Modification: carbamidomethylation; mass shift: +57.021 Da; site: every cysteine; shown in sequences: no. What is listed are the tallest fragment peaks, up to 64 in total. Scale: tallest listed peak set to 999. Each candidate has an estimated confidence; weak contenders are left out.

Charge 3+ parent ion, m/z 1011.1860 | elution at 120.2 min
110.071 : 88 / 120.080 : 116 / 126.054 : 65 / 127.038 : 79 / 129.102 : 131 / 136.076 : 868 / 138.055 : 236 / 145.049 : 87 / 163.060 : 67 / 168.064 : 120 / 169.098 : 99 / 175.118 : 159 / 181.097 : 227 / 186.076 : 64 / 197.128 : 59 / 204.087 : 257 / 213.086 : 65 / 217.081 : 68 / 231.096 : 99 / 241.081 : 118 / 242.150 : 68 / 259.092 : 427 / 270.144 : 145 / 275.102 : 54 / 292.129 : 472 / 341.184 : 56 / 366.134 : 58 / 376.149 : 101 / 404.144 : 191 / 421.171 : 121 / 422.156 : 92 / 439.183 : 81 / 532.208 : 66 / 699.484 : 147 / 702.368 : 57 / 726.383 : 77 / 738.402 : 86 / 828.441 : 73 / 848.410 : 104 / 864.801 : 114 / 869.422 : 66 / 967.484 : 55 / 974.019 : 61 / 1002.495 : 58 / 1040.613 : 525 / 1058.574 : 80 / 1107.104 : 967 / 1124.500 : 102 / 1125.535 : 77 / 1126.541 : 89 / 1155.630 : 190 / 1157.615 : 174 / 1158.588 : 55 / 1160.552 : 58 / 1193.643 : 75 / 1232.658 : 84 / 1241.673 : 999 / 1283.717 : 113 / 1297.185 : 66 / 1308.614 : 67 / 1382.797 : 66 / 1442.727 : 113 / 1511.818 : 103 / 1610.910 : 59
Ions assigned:
120.080  Imm-F
136.076  Imm-Y
169.098  int(PA)
175.118  y1
213.086  int(DP)
231.096  a2
241.081  b2-H2O
259.092  b2
270.144  int(PAT)
292.129  int(YQ)
341.184  int(KDP)
404.144  b3-H2O
421.171  int(EYQ)
422.156  b3
532.208  b4-H2O
699.484  y6
1040.613  y9
1058.574  y19²⁺
1107.104  y20²⁺
1125.535  b11-H2O
1126.541  b11-H2O 13C
1155.630  y10
1157.615  y21²⁺
1232.658  y23-H2O²⁺
1241.673  y23²⁺
1283.717  y11
1297.185  y24-NH3²⁺
1382.797  y12
1442.727  y26-H2O²⁺
1511.818  y13
1610.910  y14
Best candidate: EEYQPATPGLGMFVEVKDPEDKVILAR
Chance of being right: 0.99
Modified residues: none | Elemental formula: C136H215N33O43S | Calculated monoisotopic mass: 3030.5372 Da | Error: -0.3 ppm | Explained intensity: 70% | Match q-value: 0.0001 | Species: Mus musculus | Neutral mass: 3030.536 Da

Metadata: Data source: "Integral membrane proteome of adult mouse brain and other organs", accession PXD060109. The sample material stems from Mus musculus. Sample details: genotype: wild type; material: spleen; extract: integral membrane fraction (carbonate-extracted); time: adult. The proteins were cleaved with trypsin.